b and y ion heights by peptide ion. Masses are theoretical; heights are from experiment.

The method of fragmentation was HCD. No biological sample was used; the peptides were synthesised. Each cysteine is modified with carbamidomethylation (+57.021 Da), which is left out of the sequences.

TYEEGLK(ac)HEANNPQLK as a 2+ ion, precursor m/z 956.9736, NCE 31
```
147.113:16% (y1)
260.197:39% (y2)
265.118:51% (b2)
394.161:15% (b3)
485.308:100% (y4)
580.225:34% (b5)
599.351:17% (y5)
610.823:17% (y10(2+))
695.875:52% (y12(2+))
760.397:40% (y13(2+))
784.431:44% (y7)
824.918:18% (y14(2+))
906.450:45% (y15(2+))
913.474:55% (y8)
1050.533:86% (y9)
1129.516:16% (b9)
1200.553:17% (b10)
1220.638:55% (y10)
1314.596:21% (b11)
1428.639:74% (b12)
```

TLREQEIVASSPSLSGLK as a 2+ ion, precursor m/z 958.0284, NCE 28
```
147.113:20% (y1)
260.197:20% (y2)
317.218:50% (y3)
404.250:70% (y4)
500.283:10% (b4)
701.419:100% (y7)
757.384:20% (b6)
788.451:50% (y8)
828.434:20% (b16(2+))
870.468:40% (b7)
875.483:50% (y9)
884.976:20% (b17(2+))
946.520:70% (y10)
969.536:100% (b8)
1040.573:70% (b9)
1045.589:50% (y11)
1127.605:50% (b10)
1158.673:20% (y12)
1214.638:90% (b11)
1511.806:20% (b14)
1768.944:20% (b17)
```

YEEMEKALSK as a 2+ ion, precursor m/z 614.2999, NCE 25
```
147.113:14% (y1)
234.145:30% (y2)
293.113:74% (b2)
347.229:7% (y3)
418.266:12% (y4)
422.156:29% (b3)
468.247:57% (y8(2+))
532.768:37% (y9(2+))
546.361:18% (y5)
553.196:6% (b4)
675.404:26% (y6)
682.239:8% (b5)
806.444:45% (y7)
810.334:4% (b6)
881.371:10% (b7)
935.487:100% (y8)
994.455:19% (b8)
1064.529:13% (y9)
1081.487:13% (b9)
```

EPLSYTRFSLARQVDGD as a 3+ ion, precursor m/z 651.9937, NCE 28
```
134.045:17% (y1)
191.066:20% (y2)
227.103:1% (b2)
306.093:7% (y3)
632.326:10% (y11(2+))
633.330:2% (b11(2+))
682.849:57% (y12(2+))
689.321:6% (y6)
760.358:17% (y7)
764.381:61% (y13(2+))
807.897:100% (y14(2+))
824.944:1% (b14(2+))
864.439:44% (y15(2+))
873.442:48% (y8)
912.966:2% (y16(2+))
960.474:6% (y9)
1107.543:3% (y10)
```